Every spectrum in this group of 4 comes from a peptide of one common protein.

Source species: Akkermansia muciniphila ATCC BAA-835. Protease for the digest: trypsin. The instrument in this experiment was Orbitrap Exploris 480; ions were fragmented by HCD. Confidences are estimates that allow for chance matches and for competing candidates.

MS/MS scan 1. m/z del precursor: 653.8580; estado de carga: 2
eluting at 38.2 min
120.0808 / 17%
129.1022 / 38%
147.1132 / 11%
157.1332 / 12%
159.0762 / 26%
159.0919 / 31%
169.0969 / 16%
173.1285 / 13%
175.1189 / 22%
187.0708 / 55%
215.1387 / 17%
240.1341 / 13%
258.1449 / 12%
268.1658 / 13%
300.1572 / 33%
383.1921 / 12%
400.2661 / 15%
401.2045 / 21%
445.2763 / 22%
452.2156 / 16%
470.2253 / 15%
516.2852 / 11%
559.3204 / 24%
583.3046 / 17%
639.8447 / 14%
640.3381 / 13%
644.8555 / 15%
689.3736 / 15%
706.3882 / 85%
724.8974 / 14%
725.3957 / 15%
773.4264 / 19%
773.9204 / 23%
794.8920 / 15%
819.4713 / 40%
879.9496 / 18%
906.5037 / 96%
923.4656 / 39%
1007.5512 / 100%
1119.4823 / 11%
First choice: DALTSIFNGQIK, probability 0.90
Identified fragments:
120.0808 / 17% imm. F
129.1022 / 38% y1-H2O
147.1132 / 11% y1
157.1332 / 12% n/a
159.0762 / 26% a2
159.0919 / 31% n/a
169.0969 / 16% n/a
173.1285 / 13% n/a
175.1189 / 22% n/a
187.0708 / 55% b2
215.1387 / 17% internal LT
240.1341 / 13% n/a
258.1449 / 12% n/a
268.1658 / 13% n/a
300.1572 / 33% b3
383.1921 / 12% b4-H2O
400.2661 / 15% n/a
401.2045 / 21% b4
445.2763 / 22% y4
452.2156 / 16% n/a
470.2253 / 15% b5-H2O
516.2852 / 11% n/a
559.3204 / 24% y5
583.3046 / 17% b6-H2O
639.8447 / 14% n/a
640.3381 / 13% n/a
644.8555 / 15% n/a
689.3736 / 15% n/a
706.3882 / 85% y6
724.8974 / 14% n/a
725.3957 / 15% n/a
773.4264 / 19% n/a
773.9204 / 23% n/a
794.8920 / 15% n/a
819.4713 / 40% y7
879.9496 / 18% n/a
906.5037 / 96% y8
923.4656 / 39% n/a
1007.5512 / 100% y9
1119.4823 / 11% n/a

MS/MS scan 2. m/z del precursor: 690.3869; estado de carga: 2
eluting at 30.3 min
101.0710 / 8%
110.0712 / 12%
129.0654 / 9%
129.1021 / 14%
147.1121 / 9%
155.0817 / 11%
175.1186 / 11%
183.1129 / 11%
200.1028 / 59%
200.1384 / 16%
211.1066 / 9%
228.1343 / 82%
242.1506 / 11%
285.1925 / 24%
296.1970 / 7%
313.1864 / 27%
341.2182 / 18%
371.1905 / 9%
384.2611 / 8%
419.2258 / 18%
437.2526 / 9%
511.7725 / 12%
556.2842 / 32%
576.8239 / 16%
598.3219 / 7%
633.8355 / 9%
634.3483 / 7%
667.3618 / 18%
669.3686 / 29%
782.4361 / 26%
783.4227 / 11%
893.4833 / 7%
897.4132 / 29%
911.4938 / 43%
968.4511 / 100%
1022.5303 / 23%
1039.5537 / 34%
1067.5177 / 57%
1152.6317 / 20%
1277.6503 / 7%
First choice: LNIQEIIHNSAK, probability 0.99
Identified fragments:
101.0710 / 8% imm. Q
110.0712 / 12% imm. H
129.0654 / 9% n/a
129.1021 / 14% y1-H2O
147.1121 / 9% y1
155.0817 / 11% n/a
175.1186 / 11% n/a
183.1129 / 11% n/a
200.1028 / 59% n/a
200.1384 / 16% a2
211.1066 / 9% b2-NH3
228.1343 / 82% b2
242.1506 / 11% internal IQ
285.1925 / 24% n/a
296.1970 / 7% n/a
313.1864 / 27% n/a
341.2182 / 18% b3
371.1905 / 9% internal IQE
384.2611 / 8% n/a
419.2258 / 18% y4
437.2526 / 9% n/a
511.7725 / 12% y9-NH3^2+
556.2842 / 32% y5
576.8239 / 16% y10^2+
598.3219 / 7% b5
633.8355 / 9% n/a
634.3483 / 7% n/a
667.3618 / 18% n/a
669.3686 / 29% y6
782.4361 / 26% n/a
783.4227 / 11% n/a
893.4833 / 7% y8-H2O
897.4132 / 29% n/a
911.4938 / 43% y8
968.4511 / 100% n/a
1022.5303 / 23% y9-NH3
1039.5537 / 34% y9
1067.5177 / 57% n/a
1152.6317 / 20% y10
1277.6503 / 7% n/a
Looks chimeric with: GAALVADDMVYVR, 2+, precursor 690.36. Ions: 129.07 b2, 175.12 y1, 200.10 b3, 313.19 b4, 437.25 y3, 667.36 y5, 897.41 y7, 968.45 y8, 1067.52 y9

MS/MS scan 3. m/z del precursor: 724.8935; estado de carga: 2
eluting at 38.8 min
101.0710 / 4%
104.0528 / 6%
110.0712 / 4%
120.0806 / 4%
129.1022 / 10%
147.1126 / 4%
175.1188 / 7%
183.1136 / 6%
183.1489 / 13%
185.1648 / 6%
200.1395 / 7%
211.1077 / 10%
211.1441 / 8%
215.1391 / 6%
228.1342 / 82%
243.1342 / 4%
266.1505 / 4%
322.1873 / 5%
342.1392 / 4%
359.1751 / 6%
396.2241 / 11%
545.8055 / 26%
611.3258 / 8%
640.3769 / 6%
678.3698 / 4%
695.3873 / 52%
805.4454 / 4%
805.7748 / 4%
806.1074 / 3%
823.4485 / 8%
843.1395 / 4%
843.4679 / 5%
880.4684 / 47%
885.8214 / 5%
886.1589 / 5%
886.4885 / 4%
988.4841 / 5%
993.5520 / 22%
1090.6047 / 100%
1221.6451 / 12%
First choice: LNMPLGQPYLFR, probability 0.99
Identified fragments:
101.0710 / 4% imm. Q
104.0528 / 6% imm. M
110.0712 / 4% n/a
120.0806 / 4% imm. F
129.1022 / 10% n/a
147.1126 / 4% n/a
175.1188 / 7% y1
183.1136 / 6% n/a
183.1489 / 13% internal PL-CO
185.1648 / 6% n/a
200.1395 / 7% a2
211.1077 / 10% b2-NH3
211.1441 / 8% internal PL
215.1391 / 6% n/a
228.1342 / 82% b2
243.1342 / 4% n/a
266.1505 / 4% n/a
322.1873 / 5% y2
342.1392 / 4% n/a
359.1751 / 6% b3
396.2241 / 11% internal PLGQ
545.8055 / 26% y9^2+
611.3258 / 8% y10^2+
640.3769 / 6% n/a
678.3698 / 4% n/a
695.3873 / 52% y5
805.4454 / 4% n/a
805.7748 / 4% n/a
806.1074 / 3% n/a
823.4485 / 8% y6
843.1395 / 4% n/a
843.4679 / 5% n/a
880.4684 / 47% y7
885.8214 / 5% n/a
886.1589 / 5% n/a
886.4885 / 4% n/a
988.4841 / 5% n/a
993.5520 / 22% y8
1090.6047 / 100% y9
1221.6451 / 12% y10

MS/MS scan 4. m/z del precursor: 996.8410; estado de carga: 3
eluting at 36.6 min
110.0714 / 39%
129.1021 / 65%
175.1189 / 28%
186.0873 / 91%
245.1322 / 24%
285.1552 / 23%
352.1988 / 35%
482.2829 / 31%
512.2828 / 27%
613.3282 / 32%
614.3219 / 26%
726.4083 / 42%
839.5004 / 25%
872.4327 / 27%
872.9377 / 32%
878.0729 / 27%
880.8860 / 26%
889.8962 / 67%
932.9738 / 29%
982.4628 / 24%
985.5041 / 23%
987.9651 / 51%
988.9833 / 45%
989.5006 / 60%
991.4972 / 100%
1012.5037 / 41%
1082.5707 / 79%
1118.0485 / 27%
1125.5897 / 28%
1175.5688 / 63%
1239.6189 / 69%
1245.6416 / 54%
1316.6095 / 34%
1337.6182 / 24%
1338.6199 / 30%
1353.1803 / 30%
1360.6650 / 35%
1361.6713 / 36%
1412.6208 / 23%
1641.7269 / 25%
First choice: GQVNLKDAADIKNNFDYGGEILMGHLR, probability 0.99
Identified fragments:
110.0714 / 39% imm. H
129.1021 / 65% n/a
175.1189 / 28% y1
186.0873 / 91% b2
245.1322 / 24% internal LM
285.1552 / 23% b3
352.1988 / 35% n/a
482.2829 / 31% y4
512.2828 / 27% b5
613.3282 / 32% y5
614.3219 / 26% y11-H2O^2+
726.4083 / 42% y6
839.5004 / 25% n/a
872.4327 / 27% b16^2+
872.9377 / 32% b16^2+ isotope
878.0729 / 27% n/a
880.8860 / 26% n/a
889.8962 / 67% n/a
932.9738 / 29% n/a
982.4628 / 24% n/a
985.5041 / 23% n/a
987.9651 / 51% n/a
988.9833 / 45% n/a
989.5006 / 60% n/a
991.4972 / 100% n/a
1012.5037 / 41% b10
1082.5707 / 79% y10
1118.0485 / 27% n/a
1125.5897 / 28% b11
1175.5688 / 63% n/a
1239.6189 / 69% n/a
1245.6416 / 54% y11
1316.6095 / 34% n/a
1337.6182 / 24% n/a
1338.6199 / 30% n/a
1353.1803 / 30% n/a
1360.6650 / 35% y12
1361.6713 / 36% y12 isotope
1412.6208 / 23% n/a
1641.7269 / 25% n/a

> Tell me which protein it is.
Glutamine amidotransferase class-II (Amuc_0458, B2UNI4).

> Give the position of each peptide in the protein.
LNMPLGQPYLFR (59-70), DALTSIFNGQIK (77-88), GQVNLKDAADIKNNFDYGGEILMGHLR (97-123), LNIQEIIHNSAK (220-231).

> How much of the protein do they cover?
10%, that is 63 of 639 residues.